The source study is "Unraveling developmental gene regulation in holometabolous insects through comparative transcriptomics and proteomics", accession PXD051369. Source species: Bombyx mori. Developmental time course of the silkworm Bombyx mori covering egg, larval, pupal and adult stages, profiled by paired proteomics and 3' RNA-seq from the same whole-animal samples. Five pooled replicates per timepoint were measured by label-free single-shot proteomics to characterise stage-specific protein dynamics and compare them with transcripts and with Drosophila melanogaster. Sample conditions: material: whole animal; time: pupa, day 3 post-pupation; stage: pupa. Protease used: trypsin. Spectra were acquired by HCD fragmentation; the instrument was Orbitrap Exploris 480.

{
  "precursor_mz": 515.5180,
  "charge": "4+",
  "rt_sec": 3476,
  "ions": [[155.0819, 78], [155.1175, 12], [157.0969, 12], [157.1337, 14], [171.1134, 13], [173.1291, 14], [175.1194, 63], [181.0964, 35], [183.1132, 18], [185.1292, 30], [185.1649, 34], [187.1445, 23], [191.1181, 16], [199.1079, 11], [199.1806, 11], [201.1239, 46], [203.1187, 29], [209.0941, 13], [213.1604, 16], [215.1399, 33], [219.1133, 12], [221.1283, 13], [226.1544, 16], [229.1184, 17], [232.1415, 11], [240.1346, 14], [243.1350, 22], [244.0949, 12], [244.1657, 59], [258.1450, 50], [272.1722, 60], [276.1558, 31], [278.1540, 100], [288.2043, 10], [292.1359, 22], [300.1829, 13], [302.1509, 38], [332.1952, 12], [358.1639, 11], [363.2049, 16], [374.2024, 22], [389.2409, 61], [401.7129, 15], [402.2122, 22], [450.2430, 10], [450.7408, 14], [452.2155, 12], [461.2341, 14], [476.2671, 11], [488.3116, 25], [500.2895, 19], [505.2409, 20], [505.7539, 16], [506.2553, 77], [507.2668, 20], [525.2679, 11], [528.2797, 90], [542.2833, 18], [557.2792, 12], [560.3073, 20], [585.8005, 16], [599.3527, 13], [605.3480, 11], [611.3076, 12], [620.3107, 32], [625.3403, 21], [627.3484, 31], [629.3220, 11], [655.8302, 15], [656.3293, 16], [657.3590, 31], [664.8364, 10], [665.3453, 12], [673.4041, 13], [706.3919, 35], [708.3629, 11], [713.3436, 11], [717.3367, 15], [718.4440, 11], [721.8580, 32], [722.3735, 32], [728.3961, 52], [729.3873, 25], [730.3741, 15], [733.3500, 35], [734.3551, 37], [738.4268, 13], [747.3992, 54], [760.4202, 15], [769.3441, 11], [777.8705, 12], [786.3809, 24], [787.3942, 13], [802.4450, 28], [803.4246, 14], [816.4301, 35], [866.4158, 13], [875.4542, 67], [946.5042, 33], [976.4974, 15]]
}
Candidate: LREEVTFAHSSANEVLEK
Confidence: very strong, 99%
Precursor mass error: +2.3 ppm
Intensity explained: 29%
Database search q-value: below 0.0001
Protein: Protein disulfide-isomerase (erp57, Q587N3)
Location: 175-192
Precursor neutral mass: 2058.043 Da
Order not fixed by the main ion series: L1-E4, E17-K18
Ions assigned:
528.2797	b4
875.4542	b7
389.2409	y3
728.3961	b6
258.1450	y2-H2O
946.5042	b8
721.8580	b13++
620.3107	b11-H2O++
276.1558	y2
627.3484	b5
488.3116	y4
786.3809	b14++
542.2833	b9++
191.1181	b3-H2O++
656.3293	b12-NH3++
585.8005	b10++
976.4974	y9
655.8302	b12-H2O++
599.3527	a5
777.8705	b14-NH3++
557.2792	y10++
629.3220	b11++
713.3436	b13-NH3++
358.1639	int(EEV)
664.8364	b12++